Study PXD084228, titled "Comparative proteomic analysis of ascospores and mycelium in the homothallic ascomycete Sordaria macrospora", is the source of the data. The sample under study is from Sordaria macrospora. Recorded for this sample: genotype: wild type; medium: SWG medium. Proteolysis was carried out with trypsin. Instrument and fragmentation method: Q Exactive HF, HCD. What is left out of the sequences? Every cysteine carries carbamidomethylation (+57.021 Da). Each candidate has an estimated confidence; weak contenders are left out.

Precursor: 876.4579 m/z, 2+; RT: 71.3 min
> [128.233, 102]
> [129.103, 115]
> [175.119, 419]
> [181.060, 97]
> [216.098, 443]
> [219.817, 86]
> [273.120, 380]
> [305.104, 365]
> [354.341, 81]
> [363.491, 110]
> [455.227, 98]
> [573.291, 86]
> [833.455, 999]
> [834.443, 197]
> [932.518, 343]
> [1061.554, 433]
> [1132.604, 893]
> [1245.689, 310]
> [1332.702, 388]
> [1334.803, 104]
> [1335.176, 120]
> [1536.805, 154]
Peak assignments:
  175.119 y1 +R
  833.455 y7
  932.518 y8 +V
  1061.554 y9 +E
  1132.604 y10 +A
  1245.689 y11 +I
  1332.702 y12 +S
  1536.805 y14 +GF
  216.098 b2 +SQ
  273.120 b3 +G
Shortlist:
- SQGFSIAEVPISFVDR (0.99)
Molecular formula: C79H122N20O25 | Share of listed intensity explained: 75% | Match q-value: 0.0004 | Protein: Dolichol-phosphate mannosyltransferase subunit 1 (SMACR_08577, A0A8S8ZQR8) | Protein positions: 203-218 | Protein's organism: Sordaria macrospora | Neutral mass: 1750.901 Da | Stretches of unproven order: S1-Q2, P10-D15